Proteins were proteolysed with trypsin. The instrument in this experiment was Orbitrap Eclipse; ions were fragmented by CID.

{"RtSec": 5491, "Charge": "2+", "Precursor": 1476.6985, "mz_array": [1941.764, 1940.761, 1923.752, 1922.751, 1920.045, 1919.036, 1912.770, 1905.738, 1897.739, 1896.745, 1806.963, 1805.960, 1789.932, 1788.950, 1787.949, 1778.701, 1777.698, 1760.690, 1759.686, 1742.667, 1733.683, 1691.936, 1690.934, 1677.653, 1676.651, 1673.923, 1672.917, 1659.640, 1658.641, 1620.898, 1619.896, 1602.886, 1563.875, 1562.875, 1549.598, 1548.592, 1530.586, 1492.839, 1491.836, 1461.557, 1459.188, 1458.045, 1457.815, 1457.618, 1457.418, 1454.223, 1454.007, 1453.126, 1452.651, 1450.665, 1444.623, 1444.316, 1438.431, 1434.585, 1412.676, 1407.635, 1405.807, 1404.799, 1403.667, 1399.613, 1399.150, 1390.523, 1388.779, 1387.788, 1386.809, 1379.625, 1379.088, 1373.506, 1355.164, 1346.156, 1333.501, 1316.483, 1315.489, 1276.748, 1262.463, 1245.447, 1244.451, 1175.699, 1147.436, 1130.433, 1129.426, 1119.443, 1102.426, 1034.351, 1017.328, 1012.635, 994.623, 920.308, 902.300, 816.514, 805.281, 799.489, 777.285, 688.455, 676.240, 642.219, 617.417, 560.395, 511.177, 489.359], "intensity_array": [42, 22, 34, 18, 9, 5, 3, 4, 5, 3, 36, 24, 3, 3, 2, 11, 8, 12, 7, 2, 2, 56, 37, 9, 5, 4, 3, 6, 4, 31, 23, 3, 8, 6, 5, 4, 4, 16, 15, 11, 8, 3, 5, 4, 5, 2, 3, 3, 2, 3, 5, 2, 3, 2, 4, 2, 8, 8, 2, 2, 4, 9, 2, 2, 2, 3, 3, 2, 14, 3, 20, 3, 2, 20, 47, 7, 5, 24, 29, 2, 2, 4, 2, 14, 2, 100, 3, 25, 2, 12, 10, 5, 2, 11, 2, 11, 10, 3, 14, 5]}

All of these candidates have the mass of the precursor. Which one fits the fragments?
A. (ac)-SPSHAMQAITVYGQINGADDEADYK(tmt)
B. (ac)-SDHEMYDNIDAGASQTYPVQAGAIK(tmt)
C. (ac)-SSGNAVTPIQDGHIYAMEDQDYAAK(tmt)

B; (ac)-SDHEMYDNIDAGASQTYPVQAGAIK(tmt). Matched b and y ions: 0 for A, 29 for B and 0 for C.

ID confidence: 0.99
Labelled peaks: 1012.635 (y8); 1691.936 (y15 13C); 1262.463 (b10); 1941.764 (b17 13C); 1690.934 (y15); 1806.963 (y16 13C); 1923.752 (b17-H2O 13C); 1620.898 (y14 13C); 1147.436 (b9); 920.308 (b7); 1175.699 (y9); 1805.960 (y16); 1619.896 (y14); 1940.761 (b17); 1333.501 (b11); 1276.748 (y10); 1922.751 (b17-H2O); 1492.839 (y12 13C); 1491.836 (y12); 1034.351 (b8); 511.177 (b4); 1760.690 (b16-H2O 13C); 816.514 (y6); 1778.701 (b16 13C); 1461.557 (b13); 642.219 (b5); 688.455 (y5); 617.417 (y4); 805.281 (b6); 1677.653 (b15 13C); 1920.045 (y17 13C); 1390.523 (b12); 1405.807 (y11 13C); 1404.799 (y11); 1563.875 (y13 13C); 1777.698 (b16); 1759.686 (b16-H2O); 1245.447 (b10-NH3); 1659.640 (b15-H2O 13C); 1562.875 (y13); 1244.451 (b10-H2O); 799.489 (y6-NH3); 1549.598 (b14 13C); 489.359 (y2); 1676.651 (b15); 1919.036 (y17); 1119.443 (a9); 1673.923 (y15-H2O 13C); 1548.592 (b14); 1530.586 (b14-H2O); 1658.641 (b15-H2O); 1788.950 (y16-H2O 13C); 1316.483 (b11-NH3); 1346.156 (y23-NH3^2); 1672.917 (y15-H2O); 560.395 (y3); 1912.770 (a17); 902.300 (b7-H2O); 1130.433 (b9-H2O 13C); 1129.426 (b9-H2O); 1373.506 (b12-NH3); 1787.949 (y16-H2O); 1315.489 (b11-H2O); 777.285 (a6); 1403.667 (y24-NH3^2); 1387.788 (y11-NH3); 1017.328 (b8-NH3)